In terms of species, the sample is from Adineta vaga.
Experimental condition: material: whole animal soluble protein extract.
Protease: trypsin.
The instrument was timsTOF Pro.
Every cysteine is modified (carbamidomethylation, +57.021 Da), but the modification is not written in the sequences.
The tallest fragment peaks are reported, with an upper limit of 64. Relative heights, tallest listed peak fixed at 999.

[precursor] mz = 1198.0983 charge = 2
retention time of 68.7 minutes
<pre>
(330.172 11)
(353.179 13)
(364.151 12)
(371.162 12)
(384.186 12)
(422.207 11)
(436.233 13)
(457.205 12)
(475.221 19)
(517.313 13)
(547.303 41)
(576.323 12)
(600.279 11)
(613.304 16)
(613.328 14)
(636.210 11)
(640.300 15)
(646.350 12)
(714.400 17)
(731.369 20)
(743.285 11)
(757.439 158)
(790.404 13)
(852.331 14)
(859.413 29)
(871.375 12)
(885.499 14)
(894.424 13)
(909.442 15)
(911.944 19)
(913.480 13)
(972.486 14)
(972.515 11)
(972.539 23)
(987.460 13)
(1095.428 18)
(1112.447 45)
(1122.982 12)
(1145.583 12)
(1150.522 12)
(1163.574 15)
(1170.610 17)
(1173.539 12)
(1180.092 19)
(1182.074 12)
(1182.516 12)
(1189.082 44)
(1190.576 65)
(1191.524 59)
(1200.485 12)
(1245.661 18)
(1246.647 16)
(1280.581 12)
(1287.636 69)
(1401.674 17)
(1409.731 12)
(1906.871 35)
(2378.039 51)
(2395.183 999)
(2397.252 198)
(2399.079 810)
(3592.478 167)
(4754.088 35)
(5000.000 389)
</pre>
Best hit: EATSTQLQQYCLSQPICIVR (0.90)
Measured neutral mass: 2394.182 Da; Stretches of unproven order: E1-L7, C11-L12, P15-I16, C17-R20
Peak assignments:
  371.16 b4-18
  547.30 y4
  731.37 b7
  757.44 y6
  859.41 b8
  885.50 y7
  972.54 y8
  987.46 b9
  1150.52 b10
  1189.08 precursor-18^2
  1245.66 y10
  2395.18 precursor